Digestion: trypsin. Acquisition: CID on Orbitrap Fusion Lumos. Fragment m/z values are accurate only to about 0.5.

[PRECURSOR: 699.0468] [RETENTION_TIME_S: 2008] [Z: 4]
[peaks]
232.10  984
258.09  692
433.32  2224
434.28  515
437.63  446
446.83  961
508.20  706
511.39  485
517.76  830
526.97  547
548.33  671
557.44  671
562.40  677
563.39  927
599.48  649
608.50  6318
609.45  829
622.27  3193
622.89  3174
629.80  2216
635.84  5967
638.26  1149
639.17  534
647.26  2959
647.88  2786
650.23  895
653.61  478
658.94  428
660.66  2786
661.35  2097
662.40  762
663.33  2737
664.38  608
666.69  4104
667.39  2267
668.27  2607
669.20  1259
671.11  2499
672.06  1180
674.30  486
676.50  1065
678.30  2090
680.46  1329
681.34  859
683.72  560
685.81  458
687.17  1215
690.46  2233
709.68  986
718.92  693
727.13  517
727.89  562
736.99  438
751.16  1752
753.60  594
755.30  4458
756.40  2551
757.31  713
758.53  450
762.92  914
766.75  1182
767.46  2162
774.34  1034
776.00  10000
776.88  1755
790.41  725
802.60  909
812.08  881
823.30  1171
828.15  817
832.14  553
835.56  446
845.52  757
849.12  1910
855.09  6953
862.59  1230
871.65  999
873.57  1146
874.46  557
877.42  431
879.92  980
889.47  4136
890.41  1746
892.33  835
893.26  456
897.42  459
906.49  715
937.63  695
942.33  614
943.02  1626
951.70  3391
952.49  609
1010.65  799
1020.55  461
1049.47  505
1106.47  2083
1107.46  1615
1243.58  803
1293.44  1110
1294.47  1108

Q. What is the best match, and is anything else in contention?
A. (+229.16)-C(+57.02)GTILDC(+57.02)GHPC(+57.02)PGSC(+57.02)HSC(+57.02)FEGR
Confidence: secure, 99%
Other candidates: none close

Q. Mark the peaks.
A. 232.10 = y2, 446.83 = y7++, 508.20 = y4, 548.33 = b3, 563.39 = y14+++, 622.27 = b9++, 635.84 = y16+++, 638.26 = y11-H2O++, 647.26 = y11++, 650.23 = y5-H2O, 661.35 = b4, 662.40 = b4 isotope, 668.27 = y5, 669.20 = y5 isotope, 751.16 = b11++, 755.30 = y6, 762.92 = b18+++, 774.34 = b5, 776.00 = y13++, 790.41 = b12-H2O++, 828.15 = b13++, 855.09 = b20+++, 862.59 = b14-H2O++, 871.65 = b14++, 889.47 = b6, 890.41 = b6 isotope, 892.33 = y7, 893.26 = y7 isotope, 951.70 = b15++, 1049.47 = b7, 1106.47 = b8, 1107.46 = b8 isotope, 1243.58 = b9, 1293.44 = y11, 1294.47 = y11 isotope

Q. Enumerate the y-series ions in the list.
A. y2, y4, y5, y6, y7, y11, y13, y14 and y16.

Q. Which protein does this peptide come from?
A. NFX1-type zinc finger-containing protein 1 (ZNFX1, Q9P2E3), residues 1435 to 1456.